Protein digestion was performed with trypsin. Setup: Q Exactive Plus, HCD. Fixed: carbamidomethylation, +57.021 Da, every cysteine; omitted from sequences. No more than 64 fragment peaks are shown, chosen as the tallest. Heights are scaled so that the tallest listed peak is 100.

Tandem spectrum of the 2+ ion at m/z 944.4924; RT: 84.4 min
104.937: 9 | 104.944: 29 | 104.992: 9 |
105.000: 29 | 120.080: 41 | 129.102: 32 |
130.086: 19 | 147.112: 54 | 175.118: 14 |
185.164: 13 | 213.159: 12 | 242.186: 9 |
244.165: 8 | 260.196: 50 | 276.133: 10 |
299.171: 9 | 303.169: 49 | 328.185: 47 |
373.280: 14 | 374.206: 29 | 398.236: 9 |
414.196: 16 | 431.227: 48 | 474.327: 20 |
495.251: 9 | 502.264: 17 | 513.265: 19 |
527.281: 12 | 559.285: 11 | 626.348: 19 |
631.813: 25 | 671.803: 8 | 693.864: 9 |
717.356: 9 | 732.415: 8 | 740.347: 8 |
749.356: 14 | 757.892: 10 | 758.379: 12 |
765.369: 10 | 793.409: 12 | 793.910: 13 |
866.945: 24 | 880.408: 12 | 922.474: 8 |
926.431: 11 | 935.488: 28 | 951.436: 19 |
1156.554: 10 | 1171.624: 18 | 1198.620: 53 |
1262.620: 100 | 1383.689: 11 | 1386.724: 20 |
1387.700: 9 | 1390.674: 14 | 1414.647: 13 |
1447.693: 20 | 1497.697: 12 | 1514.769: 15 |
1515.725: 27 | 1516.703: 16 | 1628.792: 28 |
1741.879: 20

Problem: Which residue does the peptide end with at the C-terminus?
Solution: Arginine, R.

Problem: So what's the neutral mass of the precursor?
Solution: 1886.970 Da = 2 × (m/z − 1.00728).

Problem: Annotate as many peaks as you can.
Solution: y1 at 175.118; a2 at 185.164; b2 at 213.159; int(LGGA) at 299.171; b3 at 328.185; int(AM[+15.9949]LV) at 431.227; b7 at 626.348; y11²⁺ at 631.813; y6 at 765.369; y7 at 880.408; prec-H2O²⁺ at 935.488; y8 at 951.436; y11-CH4SO at 1198.620; y11 at 1262.620; y13 at 1390.674; y14 at 1447.693

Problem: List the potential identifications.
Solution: VLDLGGAPTIADCAM[+15.9949]LVR
Assignment confidence: 0.90

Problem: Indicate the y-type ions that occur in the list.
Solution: y1, y6, y7, y8, y11, y13 and y14.

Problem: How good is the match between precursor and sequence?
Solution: The theoretical m/z is 944.4870, which gives an error of +5.7 ppm.

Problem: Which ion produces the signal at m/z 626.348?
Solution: The ion observed at m/z 626.348 is b7. It represents the first 7 residues (VLDLGGA), charge 1+.

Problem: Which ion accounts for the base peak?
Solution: You are looking at y11 at m/z 1262.620, which corresponds to the last 11 residues (PTIADCAMLVR), charge 1+.